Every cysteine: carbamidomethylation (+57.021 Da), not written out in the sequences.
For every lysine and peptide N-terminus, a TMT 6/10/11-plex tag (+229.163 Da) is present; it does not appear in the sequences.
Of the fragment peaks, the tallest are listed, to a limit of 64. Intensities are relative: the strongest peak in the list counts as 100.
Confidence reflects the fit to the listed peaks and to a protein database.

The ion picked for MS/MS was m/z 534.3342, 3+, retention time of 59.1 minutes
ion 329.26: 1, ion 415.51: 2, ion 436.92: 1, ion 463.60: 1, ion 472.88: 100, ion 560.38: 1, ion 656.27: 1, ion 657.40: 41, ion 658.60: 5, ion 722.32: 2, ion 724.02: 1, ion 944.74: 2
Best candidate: KIEDPPSK
Posterior probability: 0.99
Also possible: none
Chemical formula: C64[13C]12H128N13[15N]3O20 | Mass error: +0.2 ppm | Backbone bonds with an ion: 2 of 7 | Taxon: Paratrimastix pyriformis | Observed mass: 1599.981 Da
Peak labels:
- 657.40: y4
- 415.51: b3^2+
- 944.74: b4
- 472.88: b4^2+

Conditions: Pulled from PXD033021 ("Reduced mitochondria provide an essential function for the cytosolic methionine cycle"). Derived from Paratrimastix pyriformis. Sample details: material: cells; tmt channels: differential centrifugation subcellular fractions (LOPIT). The peptides come from proteins digested with trypsin. Fragmentation was carried out by CID, with Orbitrap Fusion as the instrument. Fragments were measured at unit resolution, so match them within 0.5 m/z.